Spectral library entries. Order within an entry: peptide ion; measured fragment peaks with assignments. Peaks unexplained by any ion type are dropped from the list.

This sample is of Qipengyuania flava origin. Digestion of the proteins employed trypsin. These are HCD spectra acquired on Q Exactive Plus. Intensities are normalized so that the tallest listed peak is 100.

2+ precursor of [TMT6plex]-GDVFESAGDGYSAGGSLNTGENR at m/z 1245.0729
Mz 112.087 Int 6 (imm R-NH3)
Mz 136.075 Int 2 (imm Y)
Mz 158.092 Int 3 (y1-NH3)
Mz 175.118 Int 19 (y1)
Mz 230.170 Int 24 (tag ion)
Mz 259.198 Int 2 (a1)
Mz 272.134 Int 8 (y2-NH3)
Mz 287.191 Int 9 (b1)
Mz 289.161 Int 29 (y2)
Mz 402.217 Int 100 (b2)
Mz 458.201 Int 4 (y4-NH3)
Mz 473.293 Int 11 (a3)
Mz 475.226 Int 10 (y4)
Mz 501.286 Int 43 (b3)
Mz 559.249 Int 5 (y5-NH3)
Mz 576.272 Int 10 (y5)
Mz 620.358 Int 12 (a4)
Mz 648.354 Int 35 (b4)
Mz 673.285 Int 7 (y6-NH3)
Mz 690.314 Int 11 (y6)
Mz 749.399 Int 14 (a5)
Mz 777.396 Int 50 (b5)
Mz 803.402 Int 4 (y7)
Mz 846.416 Int 6 (b6-H2O)
Mz 864.429 Int 23 (b6)
Mz 907.466 Int 5 (a7)
Mz 917.458 Int 5 (b7-H2O)
Mz 935.466 Int 17 (b7)
Mz 947.453 Int 7 (y9)
Mz 987.451 Int 2 (y10-NH3)
Mz 992.494 Int 7 (b8)
Mz 1004.472 Int 17 (y10)
Mz 1075.507 Int 11 (y11)
Mz 1089.514 Int 4 (b9-H2O)
Mz 1107.513 Int 75 (b9)
Mz 1162.545 Int 17 (y12)
Mz 1236.078 Int 28 (parent-H2O++)
Mz 1325.601 Int 2 (y13)
Mz 1327.608 Int 10 (b11)
Mz 1365.596 Int 6 (y14-NH3)
Mz 1382.627 Int 85 (y14)
Mz 1414.628 Int 6 (b12)
Mz 1467.659 Int 2 (b13-H2O)
Mz 1479.649 Int 2 (y15-H2O)
Mz 1485.658 Int 6 (b13)
Mz 1497.665 Int 4 (y15)
Mz 1542.705 Int 4 (b14)
Mz 1554.673 Int 14 (y16)
Mz 1599.707 Int 3 (b15)
Mz 1625.708 Int 9 (y17)
Mz 1712.739 Int 17 (y18)
Mz 1799.819 Int 4 (b17)
Mz 1841.778 Int 8 (y19)
Mz 1913.879 Int 3 (b18)
Mz 1988.839 Int 8 (y20)
Mz 2087.926 Int 6 (y21)
Mz 2200.965 Int 3 (b21)
Confidence: 99%